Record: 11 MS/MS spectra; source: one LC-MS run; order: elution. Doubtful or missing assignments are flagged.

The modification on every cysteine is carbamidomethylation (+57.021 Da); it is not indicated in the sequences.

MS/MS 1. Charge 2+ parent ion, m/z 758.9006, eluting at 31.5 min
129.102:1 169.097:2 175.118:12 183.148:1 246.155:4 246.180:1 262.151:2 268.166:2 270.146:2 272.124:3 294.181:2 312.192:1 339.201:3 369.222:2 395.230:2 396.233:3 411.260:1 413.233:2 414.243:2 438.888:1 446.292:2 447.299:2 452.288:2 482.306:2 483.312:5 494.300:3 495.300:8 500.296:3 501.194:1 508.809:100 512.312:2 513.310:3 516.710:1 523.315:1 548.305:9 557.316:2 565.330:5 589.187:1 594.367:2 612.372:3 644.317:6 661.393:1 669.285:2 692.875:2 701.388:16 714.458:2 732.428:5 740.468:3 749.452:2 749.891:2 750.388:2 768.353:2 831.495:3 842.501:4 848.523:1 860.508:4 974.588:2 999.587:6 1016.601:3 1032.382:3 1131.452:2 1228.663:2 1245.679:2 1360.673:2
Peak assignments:
  175.118 y1+ +R
  565.330 y4+ +PHR
  749.452 y6+ +AL
  848.523 y7+ +V
  1016.601 y9+ +PA
  508.809 y9++
  1245.679 y12+ +GGD
  701.388 y14++ +GV
  272.124 b3+ +DGV
  501.194 b6+ +GGD
  669.285 b8+ +PA
  768.353 b9+ +V
  548.305 y4-NH3+
  661.393 y5-NH3+
  732.428 y6-NH3+
  831.495 y7-NH3+
  999.587 y9-NH3+
  500.296 y9-NH3++
  557.316 y10-H2O++
  1228.663 y12-NH3+
  692.875 y14-NH3++
  749.891 parent-H2O++
  750.388 parent-NH3++
  169.097 int. PA
  268.166 int. PAV
  339.201 int. PAVA
  452.288 int. PAVAL
Match: DGVGGDPAVALPHRR, almost certain
Protein's organism: Homo sapiens; Observed mass: 1515.787 Da

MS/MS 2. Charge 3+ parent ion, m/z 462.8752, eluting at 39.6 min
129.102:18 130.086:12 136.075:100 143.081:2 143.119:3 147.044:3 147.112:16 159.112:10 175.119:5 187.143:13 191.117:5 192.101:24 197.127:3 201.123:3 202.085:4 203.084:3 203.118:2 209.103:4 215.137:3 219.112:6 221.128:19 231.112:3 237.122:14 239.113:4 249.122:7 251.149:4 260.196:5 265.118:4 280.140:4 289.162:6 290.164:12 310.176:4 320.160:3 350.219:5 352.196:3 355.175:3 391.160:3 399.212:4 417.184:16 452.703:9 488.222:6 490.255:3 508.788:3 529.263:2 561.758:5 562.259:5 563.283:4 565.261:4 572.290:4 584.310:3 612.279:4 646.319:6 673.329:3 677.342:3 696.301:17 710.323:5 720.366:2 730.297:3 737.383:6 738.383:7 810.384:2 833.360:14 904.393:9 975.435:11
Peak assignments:
  147.112 y1+ +K
  310.176 y2+ +Y
  565.261 y5+ +D(-18.01)GT
  696.301 y6+ +M
  833.360 y7+ +H
  417.184 y7++
  904.393 y8+ +A
  452.703 y8++
  975.435 y9+ +A
  488.222 y9++
  561.758 y10++ +F
  612.279 y11++ +T
  265.118 b2+ +YT
  129.102 y1-H2O+
  130.086 y1-NH3+
  237.122 a2+
  143.081 int. AA
  191.117 int. FA-CO
  209.103 int. AH
  219.112 int. FA
  221.128 int. TF-CO
  231.112 int. TF-H2O
  249.122 int. TF
  280.140 int. AAH
  320.160 int. TFA
  136.075 Imm-Y
  562.259 y10++ isotope
Match: YTFAAHMD(-18.01)GTYK, more likely than not; or YTFAAHMDGT(-18.01)YK, less likely
The doubt is over which residue is modified.
Protein's organism: Homo sapiens; Observed mass: 1385.604 Da

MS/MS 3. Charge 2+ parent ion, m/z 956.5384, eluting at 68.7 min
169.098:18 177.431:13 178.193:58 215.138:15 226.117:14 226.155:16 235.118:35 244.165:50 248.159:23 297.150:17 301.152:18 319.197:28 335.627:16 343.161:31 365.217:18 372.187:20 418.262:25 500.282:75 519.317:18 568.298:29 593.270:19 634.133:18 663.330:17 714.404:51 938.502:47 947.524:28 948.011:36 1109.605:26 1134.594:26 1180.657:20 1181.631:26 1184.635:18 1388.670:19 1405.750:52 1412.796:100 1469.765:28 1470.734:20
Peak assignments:
  248.159 y2+ +TK
  319.197 y3+ +A
  418.262 y4+ +V
  519.317 y5+ +T
  1412.796 y13+
  301.152 b3+ +KGD
  372.187 b4+ +A
  500.282 b5+ +K
  1181.631 b11+
  169.098 b2-NH3+
  947.524 parent-H2O++
  948.011 parent-NH3++
  343.161 int. DNL
Match: KGDAKPEDNLLVLTVATK, highly likely
Protein's organism: Homo sapiens; Observed mass: 1911.062 Da

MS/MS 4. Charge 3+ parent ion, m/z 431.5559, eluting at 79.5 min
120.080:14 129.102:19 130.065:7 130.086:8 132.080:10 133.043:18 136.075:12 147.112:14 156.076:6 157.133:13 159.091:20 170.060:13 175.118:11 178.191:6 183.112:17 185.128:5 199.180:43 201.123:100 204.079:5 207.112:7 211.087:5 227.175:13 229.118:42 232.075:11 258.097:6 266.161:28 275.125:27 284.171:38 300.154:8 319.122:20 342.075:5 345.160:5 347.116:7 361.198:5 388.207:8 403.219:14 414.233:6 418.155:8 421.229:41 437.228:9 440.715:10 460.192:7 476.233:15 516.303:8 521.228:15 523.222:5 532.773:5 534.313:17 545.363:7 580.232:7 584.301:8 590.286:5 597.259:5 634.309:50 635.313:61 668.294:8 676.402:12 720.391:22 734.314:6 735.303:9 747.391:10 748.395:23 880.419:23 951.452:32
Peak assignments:
  147.112 y1+ +K
  284.171 y2+ +H
  421.229 y3+ +H
  534.313 y4+ +I
  720.391 y5+ +W
  880.419 y6+ +C
  440.715 y6++
  951.452 y7+ +A
  476.233 y7++
  532.773 y8++ +I
  590.286 y9++ +D
  229.118 b2+ +LD
  129.102 y1-H2O+
  130.086 y1-NH3+
  266.161 y2-H2O+
  403.219 y3-H2O+
  516.303 y4-H2O+
  201.123 a2+
  300.154 int. DIA
  345.160 int. IAC
  388.207 int. IHH
  418.155 int. ACW
  437.228 int. WIH
  597.259 int. CWIH
  133.043 Imm-C(cam)
  159.091 Imm-W
Match: LDIACWIHHK, almost certain
Protein's organism: Homo sapiens; Observed mass: 1291.646 Da

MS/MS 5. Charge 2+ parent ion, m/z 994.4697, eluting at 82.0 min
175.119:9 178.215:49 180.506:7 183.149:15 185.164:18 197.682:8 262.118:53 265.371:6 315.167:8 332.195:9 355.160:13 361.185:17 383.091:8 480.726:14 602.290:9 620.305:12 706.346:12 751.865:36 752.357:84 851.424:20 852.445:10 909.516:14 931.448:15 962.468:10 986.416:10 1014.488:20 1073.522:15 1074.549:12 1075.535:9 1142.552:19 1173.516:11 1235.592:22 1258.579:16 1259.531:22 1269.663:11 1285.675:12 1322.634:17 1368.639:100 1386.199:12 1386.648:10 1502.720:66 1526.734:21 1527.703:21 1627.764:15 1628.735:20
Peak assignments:
  175.119 y1+ +R
  752.357 y6+
  851.424 y7+ +V
  1014.488 y8+ +Y
  1142.552 y9+ +Q
  1368.639 y11+ +PE
  1627.764 y14+ +TGT
  262.118 b2+ +FN
  361.185 b3+ +V
  620.305 b6+ +TGT
  602.290 b6-H2O+
  315.167 int. NVT
  355.160 int. PEQ
Match: FNVTGTPEQYVPYS(+27.99)TTR, about even; or FNVTGTPEQYVPYST(+27.99)TR, less likely; or FNVTGTPEQYVPYSTT(+27.99)R, less likely
The doubt is over which residue is modified.
Protein's organism: Homo sapiens; Observed mass: 1986.925 Da

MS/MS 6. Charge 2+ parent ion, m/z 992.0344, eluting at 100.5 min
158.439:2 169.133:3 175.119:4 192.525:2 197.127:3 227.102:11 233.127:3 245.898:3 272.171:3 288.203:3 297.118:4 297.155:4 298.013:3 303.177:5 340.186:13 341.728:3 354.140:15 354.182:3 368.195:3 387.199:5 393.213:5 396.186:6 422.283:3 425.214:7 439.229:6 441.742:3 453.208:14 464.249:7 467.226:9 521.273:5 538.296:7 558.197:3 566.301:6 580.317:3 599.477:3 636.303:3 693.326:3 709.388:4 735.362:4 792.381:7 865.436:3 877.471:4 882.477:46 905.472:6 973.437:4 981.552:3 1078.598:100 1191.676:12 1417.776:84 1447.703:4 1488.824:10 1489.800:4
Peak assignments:
  175.119 y1+ +R
  303.177 y3+ +GA
  882.477 y10+
  981.552 y11+ +V
  1078.598 y12+ +P
  1191.676 y13+ +L
  1417.776 y15+ +PE
  709.388 y15++
  1488.824 y16+ +A
  566.301 b7+
  792.381 b9+ +PE
  905.472 b10+ +L
  865.436 y10-NH3+
  538.296 a7+
  877.471 a10+
  169.133 int. PV-CO
  197.127 int. PV
  227.102 int. PE
  297.118 int. N(-17.03)GAA
  297.155 int. GAAP
  340.186 int. PEL
Match: GIVN(-17.03)GAAPELPVPTGGPAVGAR, less likely
Observed mass: 1982.054 Da

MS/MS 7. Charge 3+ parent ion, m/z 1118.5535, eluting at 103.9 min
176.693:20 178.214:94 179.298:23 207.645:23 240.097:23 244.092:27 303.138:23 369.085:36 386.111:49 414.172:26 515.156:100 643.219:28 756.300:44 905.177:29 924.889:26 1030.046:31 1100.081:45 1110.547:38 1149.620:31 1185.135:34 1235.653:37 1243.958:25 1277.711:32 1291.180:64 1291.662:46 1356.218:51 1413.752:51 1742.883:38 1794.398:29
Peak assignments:
  1100.081 y18++
  1149.620 y19++ +V
  1185.135 y20++ +A
  1235.653 y21++ +T
  1356.218 y23++ +LQ
  386.111 b3+ +CQN(-17.03)
  515.156 b4+ +E
  643.219 b5+ +Q
  756.300 b6+ +L
  1291.180 y22-NH3++
  369.085 b3-NH3+
  244.092 int. DQ
Match: CQN(-17.03)EQLQTAVTQQVSQIQQHKDQYNLLK, less likely; or CQ(-17.03)NEQLQTAVTQQVSQIQQHKDQYNLLK, less likely
The doubt is over which residue is modified.
Observed mass: 3352.639 Da

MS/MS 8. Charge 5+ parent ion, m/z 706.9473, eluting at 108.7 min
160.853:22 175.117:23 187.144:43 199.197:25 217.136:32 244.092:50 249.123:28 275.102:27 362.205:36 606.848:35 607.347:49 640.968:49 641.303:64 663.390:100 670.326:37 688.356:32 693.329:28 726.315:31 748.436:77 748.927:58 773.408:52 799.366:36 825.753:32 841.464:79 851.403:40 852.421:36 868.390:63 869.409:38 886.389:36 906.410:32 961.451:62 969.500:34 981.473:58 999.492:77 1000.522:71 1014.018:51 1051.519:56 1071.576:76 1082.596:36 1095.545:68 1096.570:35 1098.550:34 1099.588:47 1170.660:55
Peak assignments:
  362.205 y3+ +TNK
  1099.588 y9+
  606.848 y10++ +L
  663.390 y11++ +I
  748.436 y13++ +GI
  841.464 y15++ +GE
  1014.018 y18++ +DDN(+0.98)
  1095.545 y19++ +Y
  670.326 b6+
  799.366 b7+ +E
  886.389 b8+ +S
  999.492 b9+ +L
  1098.550 b10+ +V
  868.390 b8-H2O+
  981.473 b9-H2O+
  244.092 int. NE
  607.347 y10++ isotope
Match: FAHTNVESLVNEYDDN(+0.98)GEGIILFRPSHLTNK, about even
Observed mass: 3529.700 Da

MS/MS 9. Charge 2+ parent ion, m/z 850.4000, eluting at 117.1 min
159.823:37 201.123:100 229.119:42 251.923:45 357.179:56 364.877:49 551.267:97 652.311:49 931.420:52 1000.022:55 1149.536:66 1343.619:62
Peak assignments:
  551.267 y4+
  652.311 y5+ +T
  1343.619 y10+
  229.119 b2+ +DL
  357.179 b3+ +Q
  1149.536 b9+
  201.123 a2+
Match: DLQYMIFHTPFCK, highly likely
Protein's organism: Homo sapiens; Observed mass: 1698.785 Da

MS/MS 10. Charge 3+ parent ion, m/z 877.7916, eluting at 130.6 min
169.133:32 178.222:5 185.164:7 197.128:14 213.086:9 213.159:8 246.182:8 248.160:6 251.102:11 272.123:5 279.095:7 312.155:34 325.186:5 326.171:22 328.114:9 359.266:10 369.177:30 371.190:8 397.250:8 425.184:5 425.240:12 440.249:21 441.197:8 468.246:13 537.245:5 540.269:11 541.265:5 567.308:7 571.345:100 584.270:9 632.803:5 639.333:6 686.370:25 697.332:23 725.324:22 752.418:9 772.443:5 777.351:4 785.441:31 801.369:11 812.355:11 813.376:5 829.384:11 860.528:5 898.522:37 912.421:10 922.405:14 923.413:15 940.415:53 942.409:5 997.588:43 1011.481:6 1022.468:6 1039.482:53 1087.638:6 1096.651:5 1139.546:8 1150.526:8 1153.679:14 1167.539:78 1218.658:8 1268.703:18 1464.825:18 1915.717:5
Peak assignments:
  246.182 y2+ +VK
  359.266 y3+ +L
  571.345 y5+ +PD
  686.370 y6+ +D
  785.441 y7+ +V
  898.522 y8+ +L
  997.588 y9+ +V
  1096.651 y10+ +V
  1153.679 y11+ +G
  1268.703 y12+ +D
  1464.825 y14+ +PV
  279.095 b2+ +DY
  725.324 b6+
  812.355 b7+ +S
  940.415 b8+ +Q
  1039.482 b9+ +V
  1167.539 b10+ +Q
  584.270 b10++
  632.803 b11++ +P
  922.405 b8-H2O+
  1022.468 b9-NH3+
  1150.526 b10-NH3+
  251.102 a2+
  697.332 a6+
  912.421 a8+
  1011.481 a9+
  1139.546 a10+
  169.133 int. PV-CO
  185.164 int. VL-CO
  197.128 int. PV
  213.086 int. DP
  213.159 int. VL
  272.123 int. VDG
  312.155 int. PVD
  325.186 int. VQP
  326.171 int. PDL
  328.114 int. DPD
  369.177 int. PVDG
  371.190 int. VDGV
  425.240 int. LVDP
  441.197 int. DPDL
  468.246 int. PVDGV
  567.308 int. PVDGVV
  923.413 b8-H2O+ isotope
Match: DYID(-18.01)HVSQVQPVDGVVLVDPDLVK, more likely than not; or D(-18.01)YIDHVSQVQPVDGVVLVDPDLVK, less likely
The doubt is over which residue is modified.
Protein's organism: Homo sapiens; Observed mass: 2630.353 Da

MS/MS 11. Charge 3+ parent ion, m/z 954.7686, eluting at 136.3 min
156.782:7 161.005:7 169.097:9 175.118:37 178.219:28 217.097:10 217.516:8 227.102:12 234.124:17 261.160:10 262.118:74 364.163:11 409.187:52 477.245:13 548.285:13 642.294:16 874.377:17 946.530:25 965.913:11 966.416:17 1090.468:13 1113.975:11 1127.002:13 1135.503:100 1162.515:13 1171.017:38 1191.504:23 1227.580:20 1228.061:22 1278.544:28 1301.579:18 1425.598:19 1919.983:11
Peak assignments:
  175.118 y1+ +R
  642.294 y6+
  874.377 y8+ +TM
  1090.468 y10+ +SE
  1191.504 y11+ +T
  1278.544 y12+ +S
  1425.598 y13+ +F
  965.913 y18++
  1135.503 y21++ +PEL
  1171.017 y22++ +A
  1227.580 y23++ +L
  262.118 b2+ +FN
  409.187 b3+ +F
  1127.002 y21-NH3++
  1162.515 y22-NH3++
  234.124 a2+
  169.097 int. AP
  227.102 int. PE
  261.160 int. FL
  966.416 y18++ isotope
Match: FNFLAPELPAVSEFSTSETMGHSADR + a sodium ion in place of a proton (+21.982 Da) (site open), about even
Observed mass: 2861.284 Da

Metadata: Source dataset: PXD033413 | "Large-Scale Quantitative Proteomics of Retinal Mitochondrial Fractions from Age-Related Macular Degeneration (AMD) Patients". Sampled organism(s): Homo sapiens. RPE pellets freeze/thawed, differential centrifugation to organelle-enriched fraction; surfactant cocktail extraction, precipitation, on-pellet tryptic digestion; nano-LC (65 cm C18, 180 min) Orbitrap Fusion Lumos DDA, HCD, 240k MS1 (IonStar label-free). Experimental condition: material: retinal pigment epithelium, organelle-enriched fraction; clinical group: early AMD (Minnesota Grading System stage 2). Protease: trypsin. Measured on Orbitrap Fusion Lumos.